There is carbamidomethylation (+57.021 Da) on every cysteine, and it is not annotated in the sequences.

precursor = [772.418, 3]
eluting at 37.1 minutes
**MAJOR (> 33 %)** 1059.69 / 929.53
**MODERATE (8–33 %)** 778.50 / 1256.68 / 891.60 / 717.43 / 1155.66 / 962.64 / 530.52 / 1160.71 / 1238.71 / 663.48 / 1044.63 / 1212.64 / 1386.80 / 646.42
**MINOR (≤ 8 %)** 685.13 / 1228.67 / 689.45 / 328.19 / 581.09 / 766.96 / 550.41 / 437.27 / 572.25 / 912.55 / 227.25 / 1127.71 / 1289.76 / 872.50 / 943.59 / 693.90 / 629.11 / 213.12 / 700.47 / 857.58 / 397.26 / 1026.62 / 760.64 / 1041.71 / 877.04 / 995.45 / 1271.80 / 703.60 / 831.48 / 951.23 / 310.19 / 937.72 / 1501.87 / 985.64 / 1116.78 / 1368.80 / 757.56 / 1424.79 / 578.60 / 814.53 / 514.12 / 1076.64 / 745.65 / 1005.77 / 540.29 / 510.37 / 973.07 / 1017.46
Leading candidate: YRVLNAPDPETPAIDLIYVR
Est. probability: 0.99
Modified residues: none
Theoretical neutral mass: 2314.2321 Da
Explained intensity: 78%
Peak labels: 1059.69: y9, 929.53: b8, 778.50: y6, 1256.68: b11, 891.60: y7, 717.43: b6, 1155.66: b10, 962.64: y8, 530.52: y9(2+), 1160.71: y10, 1238.71: b11-18, 663.48: y5, 1386.80: y12, 646.42: b5, 689.45: a6, 581.09: y10(2+), 550.41: y4, 437.27: y3, 912.55: b8-17, 1289.76: y11, 693.90: y12(2+), 629.11: b11(2+), 700.47: b6-17, 1026.62: b9, 1041.71: y9-18, 1271.80: y11-18, 1501.87: y13, 1368.80: y12-18, 1424.79: b13, 814.53: b7, 1076.64: y19(2+)

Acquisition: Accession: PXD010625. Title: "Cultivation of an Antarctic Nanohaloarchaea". Recorded for this sample: run type: fraction series; organism: Candidatus Nanohaloarchaeum antarcticus with Halorubrum lacusprofundi (enrichment co-culture); material: cells (whole cell protein extract); extract: SDS-PAGE gel slice, in-gel trypsin digest; fraction: gel slice 52-95 kDa. Protease used: trypsin. Acquisition instrument: Orbitrap Fusion Lumos. Fragment tolerance: 0.5 m/z.